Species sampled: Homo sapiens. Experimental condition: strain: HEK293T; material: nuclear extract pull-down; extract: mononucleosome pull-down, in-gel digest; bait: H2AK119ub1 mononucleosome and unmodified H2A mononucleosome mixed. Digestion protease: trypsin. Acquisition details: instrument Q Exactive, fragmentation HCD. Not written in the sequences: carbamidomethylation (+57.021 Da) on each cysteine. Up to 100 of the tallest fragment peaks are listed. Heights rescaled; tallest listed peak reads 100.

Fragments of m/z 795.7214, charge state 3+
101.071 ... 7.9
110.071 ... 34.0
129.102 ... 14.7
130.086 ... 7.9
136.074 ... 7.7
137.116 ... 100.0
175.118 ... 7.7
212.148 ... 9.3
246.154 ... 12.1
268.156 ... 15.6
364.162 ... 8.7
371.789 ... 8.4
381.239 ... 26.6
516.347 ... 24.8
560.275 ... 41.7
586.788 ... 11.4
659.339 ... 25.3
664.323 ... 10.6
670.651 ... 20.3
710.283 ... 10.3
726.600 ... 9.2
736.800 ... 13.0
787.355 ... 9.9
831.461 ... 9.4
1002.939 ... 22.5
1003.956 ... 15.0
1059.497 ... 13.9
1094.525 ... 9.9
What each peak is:
212.148	y2
516.347	y5
831.461	y8
586.788	y11^2
1059.497	y20^2
268.156	b2
381.239	b3
137.116	y1-H2O
364.162	PEH internal
110.071	imm. H
Top candidate: MK(+8)LPEHPEGGEPEDDEAPAK(+8)GK(+8)
Match probability: 0.90
PTMs: a heavy SILAC label on K2, a heavy SILAC label on K20 and a heavy SILAC label on K22
Error: +1.8 ppm
Share of listed intensity explained: 50%
Protein match: Cell growth-regulating nucleolar protein (LYAR, Q9NX58)
Residues: 287-308
Species: Homo sapiens